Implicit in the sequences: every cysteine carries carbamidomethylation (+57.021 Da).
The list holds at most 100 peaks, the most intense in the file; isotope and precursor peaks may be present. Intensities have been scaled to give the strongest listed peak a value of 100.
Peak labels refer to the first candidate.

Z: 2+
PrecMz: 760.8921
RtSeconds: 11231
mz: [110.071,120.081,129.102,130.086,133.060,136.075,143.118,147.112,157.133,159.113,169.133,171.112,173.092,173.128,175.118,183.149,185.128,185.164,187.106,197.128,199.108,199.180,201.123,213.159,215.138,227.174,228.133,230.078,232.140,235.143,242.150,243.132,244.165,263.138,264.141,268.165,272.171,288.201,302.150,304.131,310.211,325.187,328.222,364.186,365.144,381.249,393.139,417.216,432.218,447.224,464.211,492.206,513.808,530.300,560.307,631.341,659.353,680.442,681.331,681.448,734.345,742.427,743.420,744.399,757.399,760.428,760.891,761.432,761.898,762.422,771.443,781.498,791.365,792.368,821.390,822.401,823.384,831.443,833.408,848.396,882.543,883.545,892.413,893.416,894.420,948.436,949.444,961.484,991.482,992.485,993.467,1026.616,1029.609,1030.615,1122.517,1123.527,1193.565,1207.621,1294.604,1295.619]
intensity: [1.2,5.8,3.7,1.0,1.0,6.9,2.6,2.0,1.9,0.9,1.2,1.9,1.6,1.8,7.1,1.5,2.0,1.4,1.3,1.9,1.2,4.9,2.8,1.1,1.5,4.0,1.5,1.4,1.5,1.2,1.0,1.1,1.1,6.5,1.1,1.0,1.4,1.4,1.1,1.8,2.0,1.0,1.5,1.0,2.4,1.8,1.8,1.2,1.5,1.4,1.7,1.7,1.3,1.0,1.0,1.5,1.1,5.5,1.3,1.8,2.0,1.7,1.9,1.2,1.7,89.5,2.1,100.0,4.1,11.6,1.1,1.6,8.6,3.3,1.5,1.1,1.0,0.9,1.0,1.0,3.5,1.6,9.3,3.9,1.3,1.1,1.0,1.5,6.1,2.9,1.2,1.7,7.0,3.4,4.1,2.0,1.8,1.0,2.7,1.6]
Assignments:
175.118 y1
232.140 y2
432.218 y4
791.365 y7
892.413 y8
991.482 y9
1122.517 y10
1193.565 y11
1294.604 y12
227.174 b2
328.222 b3
530.300 b5
310.211 b3-18
381.249 b4-18
199.180 a2
760.891 parent(2+)
302.150 AMV internal
304.131 TAM internal
417.216 LTAM internal
120.081 Imm-F
792.368 y7+i
893.416 y8+i
894.420 y8+2i
992.485 y9+i
1123.527 y10+i
1295.619 y12+i
Candidate: LLTAMVTPFDAEGR
ID confidence: secure
Mods: none | Molecular formula: C67H109N17O21S | Calculated mass: 1519.7705 Da | Intensity explained: 20% | Bonds covered: 9 of 13 | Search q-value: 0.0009

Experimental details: The sample: organism: Synechococcus; treatment: cyanophage infection. The protease here was trypsin. Instrument and fragmentation method: Q Exactive, HCD.